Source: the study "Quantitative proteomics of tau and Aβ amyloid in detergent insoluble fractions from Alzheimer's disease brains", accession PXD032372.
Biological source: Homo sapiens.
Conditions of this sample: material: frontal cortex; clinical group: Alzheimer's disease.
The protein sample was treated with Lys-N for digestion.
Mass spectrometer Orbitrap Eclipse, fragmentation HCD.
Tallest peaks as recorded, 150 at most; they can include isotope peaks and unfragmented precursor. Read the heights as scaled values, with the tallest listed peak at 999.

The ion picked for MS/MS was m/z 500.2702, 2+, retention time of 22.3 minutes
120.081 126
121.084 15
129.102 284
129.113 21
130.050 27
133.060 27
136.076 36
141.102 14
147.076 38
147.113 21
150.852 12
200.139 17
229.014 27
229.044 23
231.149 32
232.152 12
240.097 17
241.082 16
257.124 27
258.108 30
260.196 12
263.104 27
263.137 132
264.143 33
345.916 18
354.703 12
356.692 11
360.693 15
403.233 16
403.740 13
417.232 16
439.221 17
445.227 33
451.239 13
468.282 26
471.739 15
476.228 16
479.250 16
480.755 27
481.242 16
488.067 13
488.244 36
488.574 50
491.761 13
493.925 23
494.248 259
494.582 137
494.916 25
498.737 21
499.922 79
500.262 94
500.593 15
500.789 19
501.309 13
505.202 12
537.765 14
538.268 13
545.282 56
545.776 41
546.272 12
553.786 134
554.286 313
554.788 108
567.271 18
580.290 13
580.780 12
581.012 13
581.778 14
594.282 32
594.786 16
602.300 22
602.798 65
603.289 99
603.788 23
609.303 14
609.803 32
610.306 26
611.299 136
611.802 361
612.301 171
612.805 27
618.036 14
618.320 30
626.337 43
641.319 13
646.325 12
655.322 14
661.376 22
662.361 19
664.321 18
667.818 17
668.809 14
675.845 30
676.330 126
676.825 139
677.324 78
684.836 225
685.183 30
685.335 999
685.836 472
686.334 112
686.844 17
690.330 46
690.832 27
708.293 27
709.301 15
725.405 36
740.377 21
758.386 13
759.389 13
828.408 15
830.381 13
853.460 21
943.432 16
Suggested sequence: KAHAFAVQQ, 90%
PTMs: none; Theoretical neutral mass: 998.5298 Da; Mass error: -3.9 ppm; Bonds covered: 4 of 8; Stretches of unproven order: K1-A2, H3-A6
Fragment annotation: 120.081: Imm-F, 121.084: Imm-F iso1, 130.050: y1-NH3, 147.076: y1, 200.139: b2, 257.124: y2-H2O, 258.108: y2-NH3, 491.761: p-NH3++, 609.303: b6-NH3, 626.337: b6, 646.325: y6-NH3, 725.405: b7, 853.460: b8